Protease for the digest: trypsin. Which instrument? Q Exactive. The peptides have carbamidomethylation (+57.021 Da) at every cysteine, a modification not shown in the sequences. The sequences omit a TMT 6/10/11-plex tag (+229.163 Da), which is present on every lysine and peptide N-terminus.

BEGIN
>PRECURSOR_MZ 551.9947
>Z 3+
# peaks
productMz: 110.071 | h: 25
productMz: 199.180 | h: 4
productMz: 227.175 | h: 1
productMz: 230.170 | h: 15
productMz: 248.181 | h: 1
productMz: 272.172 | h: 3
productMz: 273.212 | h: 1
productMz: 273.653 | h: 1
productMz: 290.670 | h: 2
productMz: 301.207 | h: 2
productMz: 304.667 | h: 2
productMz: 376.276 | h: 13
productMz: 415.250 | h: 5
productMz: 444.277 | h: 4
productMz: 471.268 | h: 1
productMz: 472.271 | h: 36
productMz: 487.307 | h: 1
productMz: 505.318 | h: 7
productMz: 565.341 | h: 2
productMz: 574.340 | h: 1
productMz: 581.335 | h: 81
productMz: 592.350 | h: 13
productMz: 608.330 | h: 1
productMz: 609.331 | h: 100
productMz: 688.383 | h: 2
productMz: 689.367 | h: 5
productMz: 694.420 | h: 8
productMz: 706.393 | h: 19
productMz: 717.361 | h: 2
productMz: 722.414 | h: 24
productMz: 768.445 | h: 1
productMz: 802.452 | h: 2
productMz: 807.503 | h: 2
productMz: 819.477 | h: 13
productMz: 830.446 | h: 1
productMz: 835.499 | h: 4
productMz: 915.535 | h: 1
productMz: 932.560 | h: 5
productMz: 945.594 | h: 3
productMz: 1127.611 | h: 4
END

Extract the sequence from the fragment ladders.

The precursor sits at m/z 551.9947 with charge 3+, so the neutral mass is 1652.962 Da.

The y ions, taken from the C-terminus, build up from water plus a proton (19.018):
y1 376.276: +357.258 = K(+229.16)
y2 505.318: +129.042 = E
y3 592.350: +87.032 = S
y4 706.393: +114.043 = N
y5 819.477: +113.084 = L/I
y6 932.560: +113.083 = L/I
Final y -> MH+: 721.41 = residues not identified by this step

b ions read from the N-terminal end; the starting point is a proton (1.007):
b1 301.207: +300.200 = A with the terminal +229.16
b2 415.250: +114.043 = N
b3 472.271: +57.021 = G
b4 609.331: +137.060 = H
b5 722.414: +113.083 = L/I
b6 835.499: +113.085 = L/I

This spectrum was matched to ANGHLLLNSEK, which has a computed mass of 1652.962 Da. Note that the steps do not separate L from I.

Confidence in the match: very strong
Fragment assignments: 110.071 -> H immonium, 199.180 -> internal LL-28, 227.175 -> internal LL, 230.170 -> intact tag, 273.212 -> a1, 301.207 -> b1, 376.276 -> y1, 415.250 -> b2, 444.277 -> a3, 472.271 -> b3, 487.307 -> y2-18, 505.318 -> y2, 574.340 -> y3-18, 581.335 -> a4, 592.350 -> y3, 609.331 -> b4, 688.383 -> y4-18, 689.367 -> y4-17, 694.420 -> a5, 706.393 -> y4, 722.414 -> b5, 802.452 -> y5-17, 807.503 -> a6, 819.477 -> y5, 835.499 -> b6, 915.535 -> y6-17, 932.560 -> y6